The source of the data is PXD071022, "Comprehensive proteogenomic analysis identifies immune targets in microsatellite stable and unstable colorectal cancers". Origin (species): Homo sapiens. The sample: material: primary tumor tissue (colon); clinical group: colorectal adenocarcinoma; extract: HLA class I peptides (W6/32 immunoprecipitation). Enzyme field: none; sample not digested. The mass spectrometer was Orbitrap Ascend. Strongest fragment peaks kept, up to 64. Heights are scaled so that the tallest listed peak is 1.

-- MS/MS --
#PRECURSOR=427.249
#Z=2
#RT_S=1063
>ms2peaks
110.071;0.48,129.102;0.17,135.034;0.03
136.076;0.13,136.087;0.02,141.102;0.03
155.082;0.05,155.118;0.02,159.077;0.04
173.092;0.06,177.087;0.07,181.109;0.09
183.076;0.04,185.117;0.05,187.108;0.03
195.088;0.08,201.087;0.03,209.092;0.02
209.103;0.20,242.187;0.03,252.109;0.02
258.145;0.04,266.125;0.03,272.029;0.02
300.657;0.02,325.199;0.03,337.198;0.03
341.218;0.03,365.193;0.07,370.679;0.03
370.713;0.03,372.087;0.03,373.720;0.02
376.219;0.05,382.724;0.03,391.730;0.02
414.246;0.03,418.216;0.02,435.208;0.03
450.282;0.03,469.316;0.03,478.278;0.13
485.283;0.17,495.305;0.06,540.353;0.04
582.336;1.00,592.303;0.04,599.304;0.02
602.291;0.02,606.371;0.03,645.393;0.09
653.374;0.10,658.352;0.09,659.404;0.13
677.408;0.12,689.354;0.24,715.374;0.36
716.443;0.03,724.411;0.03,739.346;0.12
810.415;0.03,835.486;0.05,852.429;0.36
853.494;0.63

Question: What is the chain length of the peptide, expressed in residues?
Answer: It contains 9 residues.

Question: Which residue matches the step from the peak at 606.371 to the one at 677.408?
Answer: gap=71.037; residue=alanine (A); residue mass=71.037

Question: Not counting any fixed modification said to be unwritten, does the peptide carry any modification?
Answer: No modification to report.

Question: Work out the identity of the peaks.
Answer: 177.087 y(2) +SA, 376.219 y(4) +KA, 645.393 y(7) +GVL, 209.103 b(2) +HA, 266.125 b(3) +G, 365.193 b(4) +V, 478.278 b(5) +L, 606.371 b(6) +K, 677.408 b(7) +A, 382.724 b(8)²⁺ +S, 159.077 y(2)-H2O, 659.404 b(7)-H2O, 373.720 b(8)-H2O²⁺, 181.109 a(2), 337.198 a(4), 450.282 a(5), 853.494 precursor, 341.218 int AGVL, 110.071 imm(H)

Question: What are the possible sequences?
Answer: HAGVLKASA [high]